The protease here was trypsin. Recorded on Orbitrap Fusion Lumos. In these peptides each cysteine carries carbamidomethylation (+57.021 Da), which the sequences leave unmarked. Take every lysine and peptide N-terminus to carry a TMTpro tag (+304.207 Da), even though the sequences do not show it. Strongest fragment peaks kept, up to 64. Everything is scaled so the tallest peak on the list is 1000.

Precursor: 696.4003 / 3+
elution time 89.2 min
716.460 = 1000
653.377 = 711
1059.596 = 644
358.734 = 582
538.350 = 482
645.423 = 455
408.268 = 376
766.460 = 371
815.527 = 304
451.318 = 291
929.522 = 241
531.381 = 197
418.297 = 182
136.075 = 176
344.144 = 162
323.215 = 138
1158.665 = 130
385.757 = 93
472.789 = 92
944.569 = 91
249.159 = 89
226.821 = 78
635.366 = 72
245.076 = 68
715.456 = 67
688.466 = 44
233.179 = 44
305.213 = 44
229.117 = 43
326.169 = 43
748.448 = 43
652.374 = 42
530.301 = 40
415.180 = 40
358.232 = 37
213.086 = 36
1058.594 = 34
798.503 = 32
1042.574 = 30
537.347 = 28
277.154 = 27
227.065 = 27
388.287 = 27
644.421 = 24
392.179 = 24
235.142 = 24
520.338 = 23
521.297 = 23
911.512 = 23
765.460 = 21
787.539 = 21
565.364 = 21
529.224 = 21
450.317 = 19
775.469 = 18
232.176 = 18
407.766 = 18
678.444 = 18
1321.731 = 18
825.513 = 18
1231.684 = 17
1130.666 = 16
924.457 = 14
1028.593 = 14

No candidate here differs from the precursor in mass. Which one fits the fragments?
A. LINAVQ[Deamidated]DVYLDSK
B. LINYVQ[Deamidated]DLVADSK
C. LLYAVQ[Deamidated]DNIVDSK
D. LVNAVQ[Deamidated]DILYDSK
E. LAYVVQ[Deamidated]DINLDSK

LINAVQ[Deamidated]DVYLDSK, option A.

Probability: 99%
Annotation: [(451.32, "y1"), (538.35, "y2"), (653.38, "y3"), (766.46, "y4"), (929.52, "y5"), (1028.59, "y6"), (418.30, "b1"), (531.38, "b2"), (645.42, "b3"), (716.46, "b4"), (815.53, "b5"), (944.57, "b6"), (1059.60, "b7"), (1158.67, "b8"), (1321.73, "b9"), (520.34, "y2-H2O"), (635.37, "y3-H2O"), (748.45, "y4-H2O"), (911.51, "y5-H2O"), (798.50, "b5-NH3"), (1042.57, "b7-NH3"), (688.47, "a4"), (1130.67, "a8"), (229.12, "int(VQ[Deamidated])"), (245.08, "int(Q[Deamidated]D)"), (249.16, "int(YL-CO)"), (277.15, "int(YL)"), (344.14, "int(VQ[Deamidated]D)"), (392.18, "int(YLD)"), (415.18, "int(AVQ[Deamidated]D)"), (136.08, "immonium Y"), (305.21, "tag ion")]